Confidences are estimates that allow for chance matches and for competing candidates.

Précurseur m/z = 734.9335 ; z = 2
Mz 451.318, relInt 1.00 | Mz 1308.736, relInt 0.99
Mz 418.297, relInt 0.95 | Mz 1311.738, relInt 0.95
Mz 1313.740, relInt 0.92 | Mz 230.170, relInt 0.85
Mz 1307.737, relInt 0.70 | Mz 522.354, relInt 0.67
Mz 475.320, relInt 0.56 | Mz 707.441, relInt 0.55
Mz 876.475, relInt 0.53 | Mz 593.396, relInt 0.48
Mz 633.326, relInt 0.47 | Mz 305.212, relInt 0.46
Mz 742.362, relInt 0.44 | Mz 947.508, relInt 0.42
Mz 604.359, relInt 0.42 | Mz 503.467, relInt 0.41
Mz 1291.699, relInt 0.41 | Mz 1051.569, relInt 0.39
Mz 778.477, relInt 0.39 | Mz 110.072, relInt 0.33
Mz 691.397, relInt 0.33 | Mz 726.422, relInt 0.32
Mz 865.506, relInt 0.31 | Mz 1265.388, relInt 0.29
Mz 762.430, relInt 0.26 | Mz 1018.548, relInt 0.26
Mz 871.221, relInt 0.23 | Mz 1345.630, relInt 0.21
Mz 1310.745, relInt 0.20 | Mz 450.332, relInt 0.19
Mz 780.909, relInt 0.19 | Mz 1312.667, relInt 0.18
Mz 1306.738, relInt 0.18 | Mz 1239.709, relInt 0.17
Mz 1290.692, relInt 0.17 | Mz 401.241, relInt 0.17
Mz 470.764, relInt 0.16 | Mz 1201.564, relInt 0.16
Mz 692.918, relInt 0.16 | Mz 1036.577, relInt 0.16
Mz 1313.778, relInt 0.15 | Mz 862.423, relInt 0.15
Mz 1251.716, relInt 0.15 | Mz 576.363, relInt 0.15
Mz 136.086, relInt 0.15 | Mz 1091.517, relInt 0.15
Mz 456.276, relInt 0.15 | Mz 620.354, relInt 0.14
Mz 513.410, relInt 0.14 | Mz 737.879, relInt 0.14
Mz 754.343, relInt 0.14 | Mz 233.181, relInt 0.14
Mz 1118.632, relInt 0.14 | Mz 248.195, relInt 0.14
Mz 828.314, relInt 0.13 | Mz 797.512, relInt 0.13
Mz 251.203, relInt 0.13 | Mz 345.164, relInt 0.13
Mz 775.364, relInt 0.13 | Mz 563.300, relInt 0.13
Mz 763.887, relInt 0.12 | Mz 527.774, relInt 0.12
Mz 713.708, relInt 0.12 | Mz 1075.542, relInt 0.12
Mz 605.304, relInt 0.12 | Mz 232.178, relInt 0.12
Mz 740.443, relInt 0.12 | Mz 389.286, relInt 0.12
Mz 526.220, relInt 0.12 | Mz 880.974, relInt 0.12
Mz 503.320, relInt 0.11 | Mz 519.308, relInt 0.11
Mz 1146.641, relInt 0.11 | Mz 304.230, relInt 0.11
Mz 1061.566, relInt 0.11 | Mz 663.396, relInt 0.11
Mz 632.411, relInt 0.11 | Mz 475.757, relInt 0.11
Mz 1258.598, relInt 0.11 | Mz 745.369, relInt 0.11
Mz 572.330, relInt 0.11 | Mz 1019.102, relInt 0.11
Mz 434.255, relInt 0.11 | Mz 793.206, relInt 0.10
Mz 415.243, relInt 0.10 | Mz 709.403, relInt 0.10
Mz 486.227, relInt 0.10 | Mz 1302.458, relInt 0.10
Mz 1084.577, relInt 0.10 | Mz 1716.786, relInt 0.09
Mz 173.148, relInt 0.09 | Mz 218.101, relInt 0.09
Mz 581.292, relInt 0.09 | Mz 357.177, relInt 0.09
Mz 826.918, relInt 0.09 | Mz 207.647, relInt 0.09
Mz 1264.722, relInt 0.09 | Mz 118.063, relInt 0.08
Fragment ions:
| m/z | ion |
|---|---|
| 451.318 | y_1 |
| 418.297 | b_1 |
| 522.354 | y_2 |
| 475.320 | b_2 |
| 707.441 | y_4 |
| 876.475 | b_6 |
| 593.396 | y_3 |
| 305.212 | whole tag |
| 947.508 | b_7 |
| 604.359 | b_3 |
| 1051.569 | y_8 |
| 778.477 | y_5 |
| 691.397 | b_4 |
| 726.422 | prec-NH3 2+ |
| 865.506 | y_6 |
| 762.430 | b_5 |
| 1018.548 | b_8 |
| 576.363 | a_3 |
| 663.396 | a_4 |
Shortlist: {"[+304.2071]-LGESANAAK[+304.2071]": "very strong"}
PTMs: a TMTpro tag on the N-terminus and a TMTpro tag on K9
Molecular formula: C51[13C]14H111N13[15N]4O20
Theoretical neutral mass: 1467.8542 Da
Precursor mass error: -1.2 ppm
Explained intensity: 35%
Observed mass: 1467.852 Da

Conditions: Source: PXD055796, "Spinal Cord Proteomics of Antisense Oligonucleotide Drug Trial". Species: Homo sapiens. The sample: run type: fraction series; material: spinal cord tissue; extract: high-pH reversed-phase peptide fraction; fraction: 86. The protein sample was treated with trypsin for digestion. Instrument: Orbitrap Astral; fragmentation: HCD.